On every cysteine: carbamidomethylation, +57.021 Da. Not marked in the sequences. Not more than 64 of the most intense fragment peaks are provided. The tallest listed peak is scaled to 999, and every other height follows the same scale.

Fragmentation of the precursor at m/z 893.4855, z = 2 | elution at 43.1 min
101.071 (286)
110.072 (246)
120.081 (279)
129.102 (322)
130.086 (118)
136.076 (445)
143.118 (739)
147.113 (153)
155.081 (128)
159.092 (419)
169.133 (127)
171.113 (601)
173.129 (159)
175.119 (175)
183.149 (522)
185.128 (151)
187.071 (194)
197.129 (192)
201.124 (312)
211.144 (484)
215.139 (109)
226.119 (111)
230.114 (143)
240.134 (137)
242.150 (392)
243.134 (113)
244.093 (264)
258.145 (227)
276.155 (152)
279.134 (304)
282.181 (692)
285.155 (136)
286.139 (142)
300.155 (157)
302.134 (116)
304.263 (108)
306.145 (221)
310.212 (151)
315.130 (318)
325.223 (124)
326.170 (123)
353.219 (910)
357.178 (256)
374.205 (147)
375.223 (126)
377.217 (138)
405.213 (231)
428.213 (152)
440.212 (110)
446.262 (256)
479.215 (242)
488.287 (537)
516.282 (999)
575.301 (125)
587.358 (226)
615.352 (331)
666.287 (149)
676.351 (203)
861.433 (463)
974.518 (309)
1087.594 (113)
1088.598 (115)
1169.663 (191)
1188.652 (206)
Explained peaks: y1 +K (147.113); y2 +E (276.155); y3 +V (375.223); y4 +A (446.262); y5 +E (575.301); y6 +T (676.351); y8 +GQ (861.433); y9 +L (974.518); y10 +L (1087.594); y11 +T (1188.652); b2 +AV (171.113); b3 +A (242.150); b4 +D (357.178); y1-H2O (129.102); y1-NH3 (130.086); y2-H2O (258.145); a2 (143.118); internal VAD (286.139); internal EAV (300.155); internal TEA (302.134); internal ADQ (315.130); internal ADQL (428.213); immonium Q (101.071); y10 iso1 (1088.598)
Assignment: AVADQLTLLGQTEAVEK [almost certain]
Calculated monoisotopic mass: 1784.9520 Da | Error: +2.5 ppm | Explained intensity: 36% | Backbone bonds with an ion: 13 of 16 | Measured neutral mass: 1784.956 Da | Residues the ladder does not order: A1-V2, Q5-L6, G10-Q11

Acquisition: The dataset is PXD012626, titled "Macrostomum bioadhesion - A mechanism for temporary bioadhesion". This sample is of Macrostomum lignano origin. The enzyme used for digestion was trypsin. Run on Q Exactive, fragmented with HCD.